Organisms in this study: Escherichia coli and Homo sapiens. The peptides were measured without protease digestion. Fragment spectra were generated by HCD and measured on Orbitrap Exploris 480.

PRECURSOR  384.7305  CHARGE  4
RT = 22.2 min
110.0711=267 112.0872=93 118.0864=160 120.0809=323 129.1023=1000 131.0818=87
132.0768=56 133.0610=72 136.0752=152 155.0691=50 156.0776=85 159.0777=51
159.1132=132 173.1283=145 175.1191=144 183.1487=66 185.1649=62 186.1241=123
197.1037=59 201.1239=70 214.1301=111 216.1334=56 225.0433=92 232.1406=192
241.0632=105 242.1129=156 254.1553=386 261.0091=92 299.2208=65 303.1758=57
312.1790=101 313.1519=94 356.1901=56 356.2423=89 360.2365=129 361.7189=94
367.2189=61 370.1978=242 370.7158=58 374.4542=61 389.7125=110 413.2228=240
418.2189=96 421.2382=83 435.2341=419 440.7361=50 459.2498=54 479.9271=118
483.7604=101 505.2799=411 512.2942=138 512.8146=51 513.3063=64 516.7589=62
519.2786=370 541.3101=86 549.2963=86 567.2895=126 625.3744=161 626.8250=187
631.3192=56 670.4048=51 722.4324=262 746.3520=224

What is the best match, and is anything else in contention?
ASKSVNVKPLVTHR
How sure: confident, 99%
Runners-up: none close

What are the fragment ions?
110.07 → immonium H
112.09 → immonium R-17
131.08 → a2
159.08 → b2
175.12 → y1
312.18 → y2
356.19 → b4-18
361.72 → y6(2+)
413.22 → y3
512.29 → y4
512.81 → b10(2+)
625.37 → y5
722.43 → y6